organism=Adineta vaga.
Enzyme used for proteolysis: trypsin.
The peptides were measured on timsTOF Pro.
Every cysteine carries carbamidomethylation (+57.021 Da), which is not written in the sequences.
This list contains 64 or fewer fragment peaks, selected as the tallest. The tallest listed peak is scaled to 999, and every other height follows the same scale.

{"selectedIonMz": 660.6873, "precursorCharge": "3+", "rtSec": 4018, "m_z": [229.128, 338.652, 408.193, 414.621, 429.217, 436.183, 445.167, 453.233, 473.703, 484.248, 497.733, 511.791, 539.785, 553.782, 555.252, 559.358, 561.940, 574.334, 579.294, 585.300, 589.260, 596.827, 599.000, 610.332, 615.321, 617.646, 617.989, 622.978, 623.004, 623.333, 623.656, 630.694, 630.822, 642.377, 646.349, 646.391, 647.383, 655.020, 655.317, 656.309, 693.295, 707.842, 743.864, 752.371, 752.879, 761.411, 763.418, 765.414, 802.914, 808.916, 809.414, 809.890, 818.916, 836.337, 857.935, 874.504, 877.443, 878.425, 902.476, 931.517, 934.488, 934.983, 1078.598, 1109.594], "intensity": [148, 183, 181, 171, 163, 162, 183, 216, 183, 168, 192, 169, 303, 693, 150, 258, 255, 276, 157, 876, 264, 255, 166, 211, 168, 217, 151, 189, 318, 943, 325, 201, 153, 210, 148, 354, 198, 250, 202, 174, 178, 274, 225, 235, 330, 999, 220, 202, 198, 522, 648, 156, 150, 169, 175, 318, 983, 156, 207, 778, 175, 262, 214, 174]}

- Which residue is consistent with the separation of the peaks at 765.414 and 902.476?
  The peaks are 137.062 apart, matching histidine (H) with residue mass 137.059.

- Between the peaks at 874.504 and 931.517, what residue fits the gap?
  A residue mass of 57.021, that of glycine (G), matches the observed gap of 57.013.

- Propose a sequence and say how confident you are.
  ILHLQCHFGLDSLSLAR 99%

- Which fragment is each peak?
  y7 761.41 | y15^2+ 877.44 | y15^3+ 585.30 | y9 931.52 | b9^2+ 553.78 | y14^2+ M+1 809.41 | y14^2+ 808.92 | y6 646.39 | y13^2+ M+1 752.88 | y8 874.50 | y5 559.36 | prec-NH3^3+ 655.02 | y13^2+ 752.37 | y13-NH3^2+ 743.86 | y10 1078.60 | b10^2+ 610.33 | b7 902.48 | b6 765.41 | b14-NH3^2+ 802.91 | CHF internal 445.17 | y2-NH3 229.13